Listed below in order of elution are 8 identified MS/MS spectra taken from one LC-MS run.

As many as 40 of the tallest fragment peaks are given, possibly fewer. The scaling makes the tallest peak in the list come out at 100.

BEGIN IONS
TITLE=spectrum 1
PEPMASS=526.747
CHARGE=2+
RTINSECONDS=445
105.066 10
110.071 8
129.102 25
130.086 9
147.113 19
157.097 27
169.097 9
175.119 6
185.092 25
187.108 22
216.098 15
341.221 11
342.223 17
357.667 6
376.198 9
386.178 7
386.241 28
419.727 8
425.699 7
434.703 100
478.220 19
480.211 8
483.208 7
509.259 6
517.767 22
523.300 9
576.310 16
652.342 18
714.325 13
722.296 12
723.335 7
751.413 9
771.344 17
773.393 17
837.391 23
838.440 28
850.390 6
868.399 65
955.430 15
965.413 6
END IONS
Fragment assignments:
ion	m/z
y1 +R	175.119
y3 +NS	376.198
y5 +SL	576.310
y7 +NM[Oxidation]	837.391
b2 +SQ	216.098
y7-CH4SO	773.393
Interpretation: SQNM[Oxidation]SLNSR
Confidence: 90%
Probably mixed in: PSPGPHSMDK, charge 2, m/z 526.75; its peaks: y1 147.113, b2 185.092, y4 480.211, y6 714.325, y7 771.344, y8 868.399, y9 955.430

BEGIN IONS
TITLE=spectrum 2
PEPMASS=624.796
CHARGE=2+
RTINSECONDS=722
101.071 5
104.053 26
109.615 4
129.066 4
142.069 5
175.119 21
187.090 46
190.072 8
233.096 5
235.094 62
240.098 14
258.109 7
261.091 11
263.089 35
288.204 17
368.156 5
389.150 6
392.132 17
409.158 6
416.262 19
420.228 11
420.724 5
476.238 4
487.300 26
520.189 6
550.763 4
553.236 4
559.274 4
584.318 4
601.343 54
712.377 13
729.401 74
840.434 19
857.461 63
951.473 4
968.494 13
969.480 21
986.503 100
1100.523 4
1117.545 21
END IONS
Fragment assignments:
ion	m/z
y1 +R	175.119
y2 +I	288.204
y3 +Q	416.262
y4 +A	487.300
y5 +N	601.343
y6 +Q	729.401
y7 +Q	857.461
y8 +E	986.503
y9 +M	1117.545
y9^2+	559.274
b2 +MM	263.089
b3 +E	392.132
b4 +Q	520.189
y5-NH3	584.318
y6-NH3	712.377
y7-NH3	840.434
y7-NH3^2+	420.724
y8-H2O	968.494
y8-NH3	969.480
y9-NH3	1100.523
y9-NH3^2+	550.763
a2	235.094
int. ME-CO	233.096
int. EQ-H2O	240.098
int. EQ	258.109
int. ME	261.091
int. MEQ	389.150
immonium Q	101.071
immonium M	104.053
Interpretation: MMEQQNAQIR
Confidence: 99%

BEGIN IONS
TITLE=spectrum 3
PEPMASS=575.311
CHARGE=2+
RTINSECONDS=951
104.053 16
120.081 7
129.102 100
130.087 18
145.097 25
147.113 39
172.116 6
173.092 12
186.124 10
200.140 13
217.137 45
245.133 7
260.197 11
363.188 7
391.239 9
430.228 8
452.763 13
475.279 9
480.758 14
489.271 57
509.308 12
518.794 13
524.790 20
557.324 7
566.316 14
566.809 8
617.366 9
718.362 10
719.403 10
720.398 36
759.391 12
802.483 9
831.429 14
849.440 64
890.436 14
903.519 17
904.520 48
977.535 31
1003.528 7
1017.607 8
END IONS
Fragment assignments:
ion	m/z
y1 +K	147.113
y2 +I	260.197
y3 +M	391.239
y6 +SLE	720.398
y7 +E	849.440
y8 +K	977.535
y8^2+	489.271
y9^2+ +A	524.790
b2 +TA	173.092
b4 +KE	430.228
b7 +SLE	759.391
b8 +M	890.436
y1-H2O	129.102
y1-NH3	130.087
y7-H2O	831.429
y8-NH3^2+	480.758
a2	145.097
int. AK	200.140
int. MI-CO	217.137
int. MI	245.133
immonium M	104.053
Interpretation: TAKESLEMIK
Confidence: 90%

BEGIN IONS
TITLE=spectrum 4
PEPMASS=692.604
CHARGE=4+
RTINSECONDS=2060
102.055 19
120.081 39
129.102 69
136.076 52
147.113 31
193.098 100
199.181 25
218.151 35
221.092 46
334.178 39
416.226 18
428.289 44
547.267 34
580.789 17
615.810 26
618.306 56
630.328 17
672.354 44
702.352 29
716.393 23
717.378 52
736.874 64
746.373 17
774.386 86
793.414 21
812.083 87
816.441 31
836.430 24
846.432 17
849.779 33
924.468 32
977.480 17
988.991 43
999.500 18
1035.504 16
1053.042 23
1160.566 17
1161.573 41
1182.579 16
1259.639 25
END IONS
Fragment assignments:
ion	m/z
y1 +K	147.113
y2 +A	218.151
y4 +PI	428.289
y10^2+	615.810
y11^2+ +I	672.354
y12^2+ +E	736.874
y13^2+ +I	793.414
y15^2+ +DF	924.468
y16^2+ +E	988.991
y17^2+ +K	1053.042
y17^3+	702.352
y19^3+ +SE	774.386
y20^3+ +I	812.083
y21^3+ +I	849.779
b2 +GY	221.092
b3 +I	334.178
b9	1035.504
b10 +F	1182.579
y1-H2O	129.102
b19-H2O^2+	1161.573
a2	193.098
immonium E	102.055
immonium F	120.081
immonium Y	136.076
Interpretation: GYIISEKEDFIEISDREWEPIAK
Confidence: 99%

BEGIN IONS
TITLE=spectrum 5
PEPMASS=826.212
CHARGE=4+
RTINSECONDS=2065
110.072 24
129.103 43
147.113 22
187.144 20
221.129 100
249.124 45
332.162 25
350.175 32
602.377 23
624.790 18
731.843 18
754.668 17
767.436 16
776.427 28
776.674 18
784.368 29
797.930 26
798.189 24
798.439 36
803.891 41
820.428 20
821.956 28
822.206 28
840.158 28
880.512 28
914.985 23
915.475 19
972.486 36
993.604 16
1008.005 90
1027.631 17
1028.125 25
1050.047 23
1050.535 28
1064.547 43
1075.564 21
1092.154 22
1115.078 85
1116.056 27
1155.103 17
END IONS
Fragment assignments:
ion	m/z
y1 +K	147.113
y6	767.436
y7 +L	880.512
y8 +L	993.604
y10^2+ +PL	602.377
y17^2+	1027.631
y18^2+ +E	1092.154
y21^3+ +PTH	840.158
b7	784.368
b11^2+	624.790
b18^2+	1050.047
b20^2+ +PL	1155.103
y1-H2O	129.103
prec-NH3^4+	821.956
immonium H	110.072
prec-NH3^4+ M+1	822.206
y17^2+ M+1	1028.125
Interpretation: ISSHEMVPTHEIIPREEIPLLLEKYSIK
Confidence: 90%

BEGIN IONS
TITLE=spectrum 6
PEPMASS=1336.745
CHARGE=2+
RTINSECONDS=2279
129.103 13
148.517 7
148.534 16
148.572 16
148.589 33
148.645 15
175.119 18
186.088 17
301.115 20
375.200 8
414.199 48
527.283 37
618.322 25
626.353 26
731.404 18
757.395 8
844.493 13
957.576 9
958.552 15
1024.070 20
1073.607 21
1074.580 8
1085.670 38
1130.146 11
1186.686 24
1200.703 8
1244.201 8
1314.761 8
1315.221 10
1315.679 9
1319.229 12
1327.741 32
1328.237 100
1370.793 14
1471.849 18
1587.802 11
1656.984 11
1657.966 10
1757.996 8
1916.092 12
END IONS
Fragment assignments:
ion	m/z
y1 +R	175.119
y3 +AE	375.200
y6 +GSV	618.322
y7 +L	731.404
y8 +L	844.493
y9 +L	957.576
y10 +K	1085.670
y11 +D	1200.703
y13 +GL	1370.793
y14 +T	1471.849
y16 +GK	1656.984
y19 +GTT	1916.092
y19^2+	958.552
y20^2+ +M	1024.070
y21^2+ +V	1073.607
y22^2+ +I	1130.146
y23^2+ +L	1186.686
y24^2+ +D	1244.201
b2 +NA	186.088
b3 +D	301.115
b4 +L	414.199
b5 +I	527.283
b6 +V	626.353
b7 +M	757.395
b16	1587.802
prec-H2O^2+	1327.741
prec-NH3^2+	1328.237
Interpretation: NADLIVMGTTGKTGLDKLLLGSVAER
Confidence: 99%

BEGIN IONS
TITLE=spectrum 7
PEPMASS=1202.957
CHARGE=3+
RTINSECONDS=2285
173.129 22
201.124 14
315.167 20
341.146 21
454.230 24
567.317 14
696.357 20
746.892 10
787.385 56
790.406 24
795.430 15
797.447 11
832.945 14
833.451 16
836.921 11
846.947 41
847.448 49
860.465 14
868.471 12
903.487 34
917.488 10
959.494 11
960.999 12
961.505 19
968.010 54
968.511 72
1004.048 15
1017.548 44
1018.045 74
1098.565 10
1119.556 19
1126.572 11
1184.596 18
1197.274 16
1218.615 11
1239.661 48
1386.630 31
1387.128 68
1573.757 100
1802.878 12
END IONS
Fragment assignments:
ion	m/z
y8	903.487
y10 +SE	1119.556
y11 +V	1218.615
y14 +PEE	1573.757
y14^2+	787.385
y15^2+ +V	836.921
y21^2+	1184.596
b2 +SI	201.124
b3 +N	315.167
b7	797.447
b10 +AEE	1126.572
b11 +I	1239.661
b14^2+ +PEN	790.406
b15^2+ +I	846.947
b17^2+ +IE	968.010
b18^2+ +V	1017.548
b17-NH3^2+	959.494
a2	173.129
prec-NH3^3+	1197.274
int. NPE	341.146
int. INPE	454.230
int. PENII	567.317
int. PENIIE	696.357
b15^2+ M+1	847.448
b17^2+ M+1	968.511
b18^2+ M+1	1018.045
Interpretation: SINPEKKAEEIPENIIEVPEEVSEAAEKVEEK
Confidence: 90%

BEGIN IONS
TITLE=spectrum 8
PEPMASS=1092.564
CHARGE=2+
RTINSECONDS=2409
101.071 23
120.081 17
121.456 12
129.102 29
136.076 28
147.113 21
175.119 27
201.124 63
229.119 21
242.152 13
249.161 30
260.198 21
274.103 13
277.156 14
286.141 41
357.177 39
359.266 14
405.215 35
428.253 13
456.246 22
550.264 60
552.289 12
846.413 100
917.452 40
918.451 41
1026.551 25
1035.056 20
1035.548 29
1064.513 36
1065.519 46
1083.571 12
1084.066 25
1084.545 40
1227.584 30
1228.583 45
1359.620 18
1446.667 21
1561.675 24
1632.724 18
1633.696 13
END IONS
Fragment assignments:
ion	m/z
y1 +K	147.113
y2 +I	260.198
y3 +V	359.266
y19^2+	1035.056
b3 +DGT	274.103
y1-H2O	129.102
prec-H2O^2+	1083.571
immonium Q	101.071
immonium F	120.081
prec-H2O^2+ M+1	1084.066
Interpretation: DGTLQFAFDRIGGNGFEVIK
Confidence: 90%

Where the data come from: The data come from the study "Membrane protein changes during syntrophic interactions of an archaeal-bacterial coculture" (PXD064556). Species listed for the study: Nitratidesulfovibrio vulgaris str. Hildenborough and Methanococcus maripaludis S2. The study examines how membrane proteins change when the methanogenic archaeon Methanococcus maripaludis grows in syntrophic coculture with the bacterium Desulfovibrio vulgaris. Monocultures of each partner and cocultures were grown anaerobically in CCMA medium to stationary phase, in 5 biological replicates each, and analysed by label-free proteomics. Sample conditions: treatment: monoculture; material: whole cells; medium: CCMA medium, anaerobic, 37 °C; time: stationary phase. Cleaved with trypsin. Precursors were fragmented using HCD; instrument: Orbitrap Exploris 480.